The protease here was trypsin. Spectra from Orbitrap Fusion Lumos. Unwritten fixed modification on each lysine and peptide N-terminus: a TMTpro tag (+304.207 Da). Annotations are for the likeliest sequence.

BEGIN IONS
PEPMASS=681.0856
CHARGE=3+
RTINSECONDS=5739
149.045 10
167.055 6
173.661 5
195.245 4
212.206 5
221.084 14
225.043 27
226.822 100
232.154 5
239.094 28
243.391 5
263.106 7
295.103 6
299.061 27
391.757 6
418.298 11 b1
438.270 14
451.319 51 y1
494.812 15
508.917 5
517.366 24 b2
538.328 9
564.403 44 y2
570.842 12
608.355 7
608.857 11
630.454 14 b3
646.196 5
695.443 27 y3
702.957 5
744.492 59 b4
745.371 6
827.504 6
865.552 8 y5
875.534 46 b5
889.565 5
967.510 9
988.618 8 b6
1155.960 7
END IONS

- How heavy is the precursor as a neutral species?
  2040.235 Da, i.e. (m/z − 1.00728) × 3.

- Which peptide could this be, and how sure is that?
  LVLNMLSTGLMIK
Reliability: secure, 99%

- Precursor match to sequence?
  Since the calculated m/z is 681.0852, the error works out to +0.7 ppm.

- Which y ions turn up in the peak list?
  y1, y2, y3 and y5.

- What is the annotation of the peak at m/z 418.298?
  The ion observed at m/z 418.298 is b1. It represents the first residue (L), charge 1+.